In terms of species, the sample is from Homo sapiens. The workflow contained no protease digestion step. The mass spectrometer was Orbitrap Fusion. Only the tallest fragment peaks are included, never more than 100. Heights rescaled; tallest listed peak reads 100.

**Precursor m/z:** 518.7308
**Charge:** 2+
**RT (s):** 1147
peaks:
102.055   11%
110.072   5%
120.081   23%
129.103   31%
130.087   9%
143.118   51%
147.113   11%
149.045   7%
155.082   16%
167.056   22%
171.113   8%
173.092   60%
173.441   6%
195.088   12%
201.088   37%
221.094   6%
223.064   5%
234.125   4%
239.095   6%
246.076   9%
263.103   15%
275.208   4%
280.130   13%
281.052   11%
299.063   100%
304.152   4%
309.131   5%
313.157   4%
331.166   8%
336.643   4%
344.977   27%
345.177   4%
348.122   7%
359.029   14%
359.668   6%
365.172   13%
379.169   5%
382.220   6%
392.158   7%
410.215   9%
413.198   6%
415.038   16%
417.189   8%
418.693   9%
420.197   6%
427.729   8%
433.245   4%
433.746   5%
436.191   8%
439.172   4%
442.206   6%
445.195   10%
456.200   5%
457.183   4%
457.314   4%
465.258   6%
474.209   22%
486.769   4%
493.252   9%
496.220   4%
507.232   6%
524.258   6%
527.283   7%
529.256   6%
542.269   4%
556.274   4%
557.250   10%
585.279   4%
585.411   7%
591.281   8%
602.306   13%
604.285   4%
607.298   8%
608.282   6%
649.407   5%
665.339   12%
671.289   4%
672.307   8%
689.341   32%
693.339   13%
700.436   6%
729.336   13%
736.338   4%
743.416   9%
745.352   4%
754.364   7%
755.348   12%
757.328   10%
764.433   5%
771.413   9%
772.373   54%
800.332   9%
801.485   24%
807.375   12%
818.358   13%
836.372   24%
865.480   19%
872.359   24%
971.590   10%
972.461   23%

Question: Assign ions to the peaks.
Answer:
  280.13 y2 +NF
  417.19 y3 +H
  474.21 y4 +G
  602.31 y5 +K
  689.34 y6 +S
  345.18 y6 2+
  836.37 y7 +M[Oxidation]
  418.69 y7 2+
  201.09 b2 +AE
  348.12 b3 +M[Oxidation]
  757.33 b7
  379.17 b7 2+
  436.19 b8 2+ +N
  263.10 y2-NH3
  456.20 y4-H2O
  457.18 y4-NH3
  585.28 y5-NH3
  672.31 y6-NH3
  772.37 y7-CH4SO
  818.36 y7-H2O
  556.27 b6-CH4SO
  807.38 b8-CH4SO
  173.09 a2
  729.34 a7
  309.13 internal-GHN
  410.22 internal-SKGH
  102.06 Imm-E
  110.07 Imm-H
  120.08 Imm-F

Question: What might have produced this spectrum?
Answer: AEM[Oxidation]SKGHNF [firm]

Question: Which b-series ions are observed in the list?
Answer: b2, b3, b7 and b8.